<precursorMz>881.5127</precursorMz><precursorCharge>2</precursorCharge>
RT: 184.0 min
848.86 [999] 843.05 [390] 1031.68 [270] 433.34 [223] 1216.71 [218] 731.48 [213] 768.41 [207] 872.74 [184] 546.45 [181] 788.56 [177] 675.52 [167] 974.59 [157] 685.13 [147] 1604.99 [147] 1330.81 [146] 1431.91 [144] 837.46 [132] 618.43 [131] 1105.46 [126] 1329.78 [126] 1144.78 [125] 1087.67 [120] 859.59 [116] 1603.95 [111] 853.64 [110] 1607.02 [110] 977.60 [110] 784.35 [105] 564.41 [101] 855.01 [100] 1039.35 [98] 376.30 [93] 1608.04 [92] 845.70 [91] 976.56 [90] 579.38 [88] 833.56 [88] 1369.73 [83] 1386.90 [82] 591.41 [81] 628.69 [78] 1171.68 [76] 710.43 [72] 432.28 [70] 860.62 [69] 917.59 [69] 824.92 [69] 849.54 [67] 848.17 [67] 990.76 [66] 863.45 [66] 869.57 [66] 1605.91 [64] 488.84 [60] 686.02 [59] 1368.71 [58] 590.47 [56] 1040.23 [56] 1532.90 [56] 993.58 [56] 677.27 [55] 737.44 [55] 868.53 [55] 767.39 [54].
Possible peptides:
1) [TMT6plex]-TTWINELELGK[TMT6plex] | 99%
Formula: C75[13C]8H134N16[15N]2O23
Theoretical neutral mass: 1761.0078 Da
Bonds covered: 10 of 10
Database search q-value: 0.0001
Residues whose order the peaks leave open: none
Ions assigned:
y1: 376.30
b2: 432.28
y2: 433.34
y3: 546.45
a3: 590.47
b3: 618.43
y4: 675.52
b4: 731.48
y5: 788.56
prec-H2O++: 872.74
y6: 917.59
b6: 974.59
y7: 1031.68
b7: 1087.67
y8: 1144.78
b8: 1216.71
b9: 1329.78
y9: 1330.81
b10-H2O: 1368.71
b10-NH3: 1369.73
b10: 1386.90
y10: 1431.91

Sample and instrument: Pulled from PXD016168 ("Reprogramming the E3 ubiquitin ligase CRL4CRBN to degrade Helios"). In terms of species, the sample is from Homo sapiens. Digest: trypsin. Tandem mass spectra were obtained on Orbitrap Fusion Lumos by means of CID fragmentation. The fragment scans are low resolution (about ±0.5 m/z).